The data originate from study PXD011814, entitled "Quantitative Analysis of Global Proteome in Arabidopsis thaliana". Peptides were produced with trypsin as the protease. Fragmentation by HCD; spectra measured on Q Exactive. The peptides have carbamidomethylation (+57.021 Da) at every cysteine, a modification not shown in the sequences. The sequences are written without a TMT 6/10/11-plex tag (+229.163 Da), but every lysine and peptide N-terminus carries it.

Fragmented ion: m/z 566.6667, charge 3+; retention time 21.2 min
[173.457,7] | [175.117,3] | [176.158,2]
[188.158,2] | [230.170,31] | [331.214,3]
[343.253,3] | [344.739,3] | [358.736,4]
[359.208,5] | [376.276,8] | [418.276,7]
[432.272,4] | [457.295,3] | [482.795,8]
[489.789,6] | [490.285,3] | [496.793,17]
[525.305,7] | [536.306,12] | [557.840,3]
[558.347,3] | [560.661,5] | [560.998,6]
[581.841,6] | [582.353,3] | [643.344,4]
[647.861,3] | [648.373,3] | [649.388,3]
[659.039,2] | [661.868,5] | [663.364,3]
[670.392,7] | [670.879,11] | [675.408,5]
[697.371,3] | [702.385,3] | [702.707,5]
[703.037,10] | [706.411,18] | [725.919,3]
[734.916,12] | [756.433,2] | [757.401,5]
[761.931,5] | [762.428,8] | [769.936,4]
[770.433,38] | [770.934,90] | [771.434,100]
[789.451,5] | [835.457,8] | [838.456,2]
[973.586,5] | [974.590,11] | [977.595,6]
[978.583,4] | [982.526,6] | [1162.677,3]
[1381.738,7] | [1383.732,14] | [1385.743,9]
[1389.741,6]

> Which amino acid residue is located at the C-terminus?
Lysine (K)

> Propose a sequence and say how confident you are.
1. EKFEGLCK | 99%

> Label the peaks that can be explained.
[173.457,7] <?> | [175.117,3] <?> | [176.158,2] <?>
[188.158,2] <?> | [230.170,31] <whole tag> | [331.214,3] <a1>
[343.253,3] <?> | [344.739,3] <?> | [358.736,4] <b2++>
[359.208,5] <b1> | [376.276,8] <y1> | [418.276,7] <?>
[432.272,4] <b3++> | [457.295,3] <?> | [482.795,8] <?>
[489.789,6] <?> | [490.285,3] <?> | [496.793,17] <b4++>
[525.305,7] <b5++> | [536.306,12] <y2> | [557.840,3] <?>
[558.347,3] <?> | [560.661,5] <parent-H2O+++> | [560.998,6] <parent-NH3+++>
[581.841,6] <b6++> | [582.353,3] <?> | [643.344,4] <?>
[647.861,3] <?> | [648.373,3] <?> | [649.388,3] <y3>
[659.039,2] <?> | [661.868,5] <b7++> | [663.364,3] <?>
[670.392,7] <y7++> | [670.879,11] <?> | [675.408,5] <?>
[697.371,3] <?> | [702.385,3] <?> | [702.707,5] <?>
[703.037,10] <?> | [706.411,18] <y4> | [725.919,3] <?>
[734.916,12] <?> | [756.433,2] <?> | [757.401,5] <?>
[761.931,5] <?> | [762.428,8] <?> | [769.936,4] <?>
[770.433,38] <?> | [770.934,90] <?> | [771.434,100] <?>
[789.451,5] <?> | [835.457,8] <y5> | [838.456,2] <?>
[973.586,5] <?> | [974.590,11] <b4-H2O> | [977.595,6] <?>
[978.583,4] <?> | [982.526,6] <y6> | [1162.677,3] <b6>
[1381.738,7] <?> | [1383.732,14] <?> | [1385.743,9] <?>
[1389.741,6] <?>

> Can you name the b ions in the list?
b1, b2, b3, b4, b5, b6 and b7.